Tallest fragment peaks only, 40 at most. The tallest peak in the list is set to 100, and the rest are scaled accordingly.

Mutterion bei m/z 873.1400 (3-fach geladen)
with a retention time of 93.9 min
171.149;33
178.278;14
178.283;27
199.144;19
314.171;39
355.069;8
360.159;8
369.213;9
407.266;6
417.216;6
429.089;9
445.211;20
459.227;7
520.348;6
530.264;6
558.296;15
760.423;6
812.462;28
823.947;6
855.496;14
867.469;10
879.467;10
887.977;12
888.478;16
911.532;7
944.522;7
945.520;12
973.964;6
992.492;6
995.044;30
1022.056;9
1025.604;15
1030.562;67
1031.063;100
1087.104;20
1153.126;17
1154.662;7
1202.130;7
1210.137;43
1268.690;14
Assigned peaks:
- 171.149: a2
- 199.144: b2
- 314.171: b3
- 360.159: int(DMI)
- 407.266: y3
- 417.216: a4
- 445.211: b4
- 459.227: int(VDMI)
- 520.348: y4
- 558.296: b5
- 823.947: y14++
- 855.496: y7
- 867.469: precursor-NH3+++
- 879.467: y15-NH3++
- 887.977: y15++
- 888.478: y15++ M+1
- 944.522: y16++
- 995.044: y17++
- 1022.056: y18-NH3++
- 1025.604: y9
- 1030.562: y18++
- 1031.063: y18++ M+1
- 1087.104: y19++
- 1210.137: y21++
- 1268.690: y11
Suggested sequence: VVDMIATIQQHIDQGISFTLFLK [99%]
Modified residues: none | Formula: C120H193N29O34S | Theoretical neutral mass: 2616.3985 Da | Precursor error: -0.1 ppm | Backbone bonds with an ion: 13 of 22 | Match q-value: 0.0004 | Protein: Ribonucleoside-diphosphate reductase subunit alpha (nrdE, P50620) | Position in protein: 637-659 | Organism: Bacillus subtilis | Measured neutral mass: 2616.398 Da

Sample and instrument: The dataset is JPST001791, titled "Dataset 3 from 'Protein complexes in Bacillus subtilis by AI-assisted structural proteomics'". Derived from Bacillus subtilis subsp. subtilis str. 168. Sample details: strain: 168; material: cells, soluble proteome; treatment: in-cell crosslinking with DSSO; extract: crosslinked peptides enriched by cation exchange and size exclusion chromatography. The peptides come from proteins digested with trypsin. Instrument for these spectra: Orbitrap Fusion Lumos.